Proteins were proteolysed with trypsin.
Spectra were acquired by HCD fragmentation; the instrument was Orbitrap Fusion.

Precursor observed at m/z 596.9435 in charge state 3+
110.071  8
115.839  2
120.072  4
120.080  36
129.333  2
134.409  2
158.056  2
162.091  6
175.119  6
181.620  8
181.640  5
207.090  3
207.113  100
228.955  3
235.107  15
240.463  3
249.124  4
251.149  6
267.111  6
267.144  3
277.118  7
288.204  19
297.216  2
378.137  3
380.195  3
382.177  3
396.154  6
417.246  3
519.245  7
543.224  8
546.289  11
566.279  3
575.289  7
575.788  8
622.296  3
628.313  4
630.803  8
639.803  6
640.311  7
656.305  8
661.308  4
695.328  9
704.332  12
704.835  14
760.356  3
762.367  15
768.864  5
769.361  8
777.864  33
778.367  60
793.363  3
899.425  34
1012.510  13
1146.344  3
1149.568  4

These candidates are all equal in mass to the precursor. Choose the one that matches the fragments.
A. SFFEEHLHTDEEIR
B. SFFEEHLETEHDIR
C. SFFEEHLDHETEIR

A, which is SFFEEHLHTDEEIR. Ion types: b and y; matched: 15 for A, 11 for B and 12 for C.

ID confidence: 0.99
Explained peaks: 110.071 [immonium H]; 120.080 [immonium F]; 175.119 [y1]; 207.113 [a2]; 235.107 [b2]; 249.124 [int FE-CO]; 251.149 [int HL]; 267.111 [int EH]; 277.118 [int FE]; 288.204 [y2]; 380.195 [int EHL]; 382.177 [b3]; 396.154 [int EEH]; 417.246 [y3]; 543.224 [int FEEH]; 546.289 [y4]; 566.279 [y9-H2O^2]; 575.289 [y9^2]; 575.788 [y9^2 13C]; 630.803 [y10-H2O^2]; 639.803 [y10^2]; 661.308 [y5]; 695.328 [y11-H2O^2]; 704.332 [y11^2]; 704.835 [y11^2 13C]; 762.367 [y6]; 768.864 [y12-H2O^2]; 769.361 [y12-NH3^2]; 777.864 [y12^2]; 778.367 [y12^2 13C]; 899.425 [y7]; 1012.510 [y8]; 1149.568 [y9]